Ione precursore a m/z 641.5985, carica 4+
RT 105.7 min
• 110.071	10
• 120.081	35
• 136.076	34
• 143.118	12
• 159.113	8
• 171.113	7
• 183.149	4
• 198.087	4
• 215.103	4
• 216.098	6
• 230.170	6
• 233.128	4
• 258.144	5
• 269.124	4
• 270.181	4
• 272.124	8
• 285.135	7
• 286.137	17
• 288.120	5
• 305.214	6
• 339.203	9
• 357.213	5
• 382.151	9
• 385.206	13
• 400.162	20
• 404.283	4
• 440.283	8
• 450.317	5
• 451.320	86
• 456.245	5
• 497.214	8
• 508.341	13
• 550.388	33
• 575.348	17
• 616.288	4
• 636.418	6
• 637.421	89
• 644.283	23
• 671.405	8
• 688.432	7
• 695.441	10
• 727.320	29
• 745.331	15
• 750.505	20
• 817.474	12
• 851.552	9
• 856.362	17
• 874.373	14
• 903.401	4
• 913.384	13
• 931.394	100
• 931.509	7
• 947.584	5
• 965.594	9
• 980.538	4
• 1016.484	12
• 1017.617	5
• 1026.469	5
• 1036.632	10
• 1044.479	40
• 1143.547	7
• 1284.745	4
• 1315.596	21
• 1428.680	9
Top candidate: HFDPFTEGIVDGIVANTLSVK(tmtpro)
Certainty: 99%
Chemical formula: C111[13C]7H184N26[15N]2O35
Protein: 1-phosphatidylinositol 4,5-bisphosphate phosphodiesterase beta-1 (Plcb1, P10687)
Residues: 661-681
Precursor neutral mass: 2562.365 Da
Order not fixed by the main ion series: H1-F2, D11-G12
Fragment annotation: b8 = 931.394 | y3 = 637.421 | y1 = 451.320 | b9 = 1044.479 | F immonium = 120.081 | y2 = 550.388 | b6-H2O = 727.320 | b5 = 644.283 | b12 = 1315.596 | y4 = 750.505 | b3 = 400.162 | internal DGI = 286.137 | b7-H2O = 856.362 | b6 = 745.331 | b7 = 874.373 | b8-H2O = 913.384 | internal GIVD = 385.206 | internal GI-CO = 143.118 | a9 = 1016.484 | H immonium = 110.071 | y7 = 1036.632 | y6 = 965.594 | b13 = 1428.680 | y5 = 851.552 | b3-H2O = 382.151 | b4 = 497.214 | internal VDG = 272.124 | b2 = 285.135 | internal GI = 171.113 | b10 = 1143.547 | internal NT = 216.098 | intact tag = 305.214 | internal TEG = 288.120 | y6-H2O = 947.584 | b9-H2O = 1026.469 | a8 = 903.401 | internal GIV = 270.181 | internal NT-H2O = 198.087 | a5 = 616.288 | internal VD = 215.103

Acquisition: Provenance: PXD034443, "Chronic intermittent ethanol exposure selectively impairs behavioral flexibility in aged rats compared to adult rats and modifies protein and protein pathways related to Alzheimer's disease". The sample was prepared from Rattus norvegicus. Sample details: material: hippocampus; time: young adult (8 weeks old at start); tmt mix: ethanol gavage and water gavage rats; fraction: 4. The digest was prepared with trypsin. The instrument was Q Exactive HF.